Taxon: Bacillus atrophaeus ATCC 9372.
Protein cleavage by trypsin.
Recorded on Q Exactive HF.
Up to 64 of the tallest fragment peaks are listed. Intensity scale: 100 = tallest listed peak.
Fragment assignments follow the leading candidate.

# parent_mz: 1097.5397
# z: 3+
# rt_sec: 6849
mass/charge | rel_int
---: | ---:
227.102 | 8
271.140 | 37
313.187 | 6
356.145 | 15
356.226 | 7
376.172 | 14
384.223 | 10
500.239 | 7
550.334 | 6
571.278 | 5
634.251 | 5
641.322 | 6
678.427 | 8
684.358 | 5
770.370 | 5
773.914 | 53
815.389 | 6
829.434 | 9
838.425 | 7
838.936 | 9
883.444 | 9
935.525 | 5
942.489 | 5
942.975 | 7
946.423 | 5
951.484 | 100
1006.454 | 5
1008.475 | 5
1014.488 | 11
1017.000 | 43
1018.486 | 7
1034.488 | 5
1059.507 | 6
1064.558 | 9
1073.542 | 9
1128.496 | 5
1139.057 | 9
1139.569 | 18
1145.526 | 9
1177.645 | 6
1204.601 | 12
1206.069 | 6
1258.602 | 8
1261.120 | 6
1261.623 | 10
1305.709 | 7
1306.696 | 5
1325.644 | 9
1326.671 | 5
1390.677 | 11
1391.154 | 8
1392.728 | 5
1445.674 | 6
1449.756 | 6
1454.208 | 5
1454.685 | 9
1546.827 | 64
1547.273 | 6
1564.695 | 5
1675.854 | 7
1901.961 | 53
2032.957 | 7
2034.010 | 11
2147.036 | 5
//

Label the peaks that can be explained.
550.33 -> y4, 678.43 -> y5 +K, 935.53 -> y7 +QE, 1064.56 -> y8 +E, 1177.65 -> y9 +L, 1305.71 -> y11 +GA, 1392.73 -> y12 +S, 1449.76 -> y13 +G, 1546.83 -> y14 +P, 773.91 -> y14^2, 1675.85 -> y15 +E, 838.43 -> y15^2, 1901.96 -> y17 +PE, 951.48 -> y17^2, 1017.00 -> y18^2 +M, 1073.54 -> y19^2 +L, 1139.06 -> y20^2 +M, 1204.60 -> y21^2 +M, 1261.12 -> y22^2 +L, 1325.64 -> y23^2 +E, 1454.21 -> y25^2 +QE, 271.14 -> b3 +AQA, 384.22 -> b4 +L, 641.32 -> b6 +QE, 770.37 -> b7 +E, 883.44 -> b8 +L, 1014.49 -> b9 +M, 1145.53 -> b10 +M, 1258.60 -> b11 +L, 829.43 -> y15-18^2, 942.49 -> y17-18^2, 942.98 -> y17-17^2, 1008.48 -> y18-17^2, 1445.67 -> y25-17^2, 1128.50 -> b10-17, 356.23 -> a4, 227.10 -> internal PE, 313.19 -> internal QAL, 356.15 -> internal PEE, 376.17 -> internal LMM, 1139.57 -> y20^2 isotope, 1261.62 -> y22^2 isotope

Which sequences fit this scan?
AQALQEELMMLMPEEPGSGALEQEKYIVR - 99%

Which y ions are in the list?
y4, y5, y7, y8, y9, y11, y12, y13, y14, y15, y17, y18, y19, y20, y21, y22, y23 and y25.

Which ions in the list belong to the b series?
b3, b4, b6, b7, b8, b9, b10 and b11.

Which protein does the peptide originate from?
FAD dependent acyl-CoA dehydrogenase (BATR1942_14330, A0ABN3ZFG1), residues 434 to 462.

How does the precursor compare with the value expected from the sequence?
Calculation gives m/z 1097.5417, hence an error of -1.8 ppm.